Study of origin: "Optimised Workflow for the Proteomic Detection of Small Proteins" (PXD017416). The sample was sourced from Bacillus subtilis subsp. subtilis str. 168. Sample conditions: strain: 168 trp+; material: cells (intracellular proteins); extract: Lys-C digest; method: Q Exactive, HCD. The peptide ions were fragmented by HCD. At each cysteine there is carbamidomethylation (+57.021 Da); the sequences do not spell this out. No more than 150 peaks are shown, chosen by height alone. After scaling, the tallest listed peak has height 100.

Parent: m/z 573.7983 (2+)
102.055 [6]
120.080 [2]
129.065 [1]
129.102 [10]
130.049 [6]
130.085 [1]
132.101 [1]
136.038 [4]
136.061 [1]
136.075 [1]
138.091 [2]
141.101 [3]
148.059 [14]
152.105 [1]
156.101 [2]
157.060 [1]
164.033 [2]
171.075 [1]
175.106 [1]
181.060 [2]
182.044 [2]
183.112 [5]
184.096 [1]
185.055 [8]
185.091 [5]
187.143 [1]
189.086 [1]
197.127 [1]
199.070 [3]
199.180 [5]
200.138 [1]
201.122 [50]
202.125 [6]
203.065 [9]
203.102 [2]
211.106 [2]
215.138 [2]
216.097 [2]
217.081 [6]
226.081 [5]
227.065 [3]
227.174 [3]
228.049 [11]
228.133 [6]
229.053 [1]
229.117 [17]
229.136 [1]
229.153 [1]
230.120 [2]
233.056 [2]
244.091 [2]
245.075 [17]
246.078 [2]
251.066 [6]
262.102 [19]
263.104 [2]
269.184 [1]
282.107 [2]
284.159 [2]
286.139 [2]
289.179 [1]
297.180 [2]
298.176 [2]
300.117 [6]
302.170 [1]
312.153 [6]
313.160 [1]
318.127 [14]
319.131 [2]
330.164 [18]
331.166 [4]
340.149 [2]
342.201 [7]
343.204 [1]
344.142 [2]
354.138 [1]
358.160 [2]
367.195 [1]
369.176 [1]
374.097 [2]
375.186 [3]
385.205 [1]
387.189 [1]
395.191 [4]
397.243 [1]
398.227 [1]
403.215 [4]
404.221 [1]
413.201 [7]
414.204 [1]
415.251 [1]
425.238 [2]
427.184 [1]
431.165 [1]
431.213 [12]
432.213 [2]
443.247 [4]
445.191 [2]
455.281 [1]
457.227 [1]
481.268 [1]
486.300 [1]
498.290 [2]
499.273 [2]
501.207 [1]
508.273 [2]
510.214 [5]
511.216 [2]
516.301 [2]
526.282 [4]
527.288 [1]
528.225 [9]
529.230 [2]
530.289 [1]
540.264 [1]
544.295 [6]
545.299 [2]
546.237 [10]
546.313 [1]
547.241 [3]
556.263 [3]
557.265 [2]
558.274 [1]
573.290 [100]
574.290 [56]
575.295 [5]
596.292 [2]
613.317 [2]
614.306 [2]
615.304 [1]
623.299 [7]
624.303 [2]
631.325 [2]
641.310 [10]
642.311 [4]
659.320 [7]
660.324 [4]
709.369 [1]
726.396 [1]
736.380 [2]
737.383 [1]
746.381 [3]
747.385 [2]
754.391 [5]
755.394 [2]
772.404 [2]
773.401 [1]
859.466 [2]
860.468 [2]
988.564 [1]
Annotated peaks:
- immonium E, 102.06
- y1-H2O, 130.05
- y1, 148.06
- internal TT-CO, 175.11
- internal TT-H2O, 185.09
- internal LT-CO, 187.14
- internal TD-CO, 189.09
- internal LT-H2O, 197.13
- internal TD-H2O, 199.07
- internal LI-CO, 199.18
- internal IN-CO, 200.14
- a2, 201.12
- a2 isotope, 202.13
- internal TT, 203.10
- b2-H2O, 211.11
- internal LT, 215.14
- internal TD, 217.08
- internal LI, 227.17
- internal IN, 228.13
- b2, 229.12
- internal IN isotope, 229.14
- b2 isotope, 230.12
- y2-H2O, 244.09
- y2-NH3, 245.08
- y2-NH3 isotope, 246.08
- y2, 262.10
- y2 isotope, 263.10
- internal TTD-H2O, 300.12
- a3, 302.17
- b3-H2O, 312.15
- b3-H2O isotope, 313.16
- internal TTD, 318.13
- internal TTD isotope, 319.13
- b3, 330.16
- b3 isotope, 331.17
- internal DLI, 342.20
- internal DLI isotope, 343.20
- y3-NH3, 358.16
- y3, 375.19
- a4, 403.22
- a4 isotope, 404.22
- b4-H2O, 413.20
- b4-H2O isotope, 414.20
- b4, 431.21
- b4 isotope, 432.21
- internal TDLI, 443.25
- internal DLII, 455.28
- b5-H2O, 528.23
- b5-H2O isotope, 529.23
- b5, 546.24
- b5 isotope, 547.24
- a6, 631.33
- b6-H2O, 641.31
- b6-H2O isotope, 642.31
- b6, 659.32
- b6 isotope, 660.32
- b7-H2O, 754.39
- b7-H2O isotope, 755.39
- b7, 772.40
- b7 isotope, 773.40
Candidates:
1. DLTTDLIINE 0.99
Modified residues: none
Theoretical neutral mass: 1145.5816 Da
Intensity explained: 49%
Cleavages seen: 8 of 9
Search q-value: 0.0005
From protein: Large ribosomal subunit protein bL17 (rplQ, P20277)
Position in protein: 19-28
Species: Bacillus subtilis
Neutral mass: 1145.582 Da
Order taken from the database: D1-L2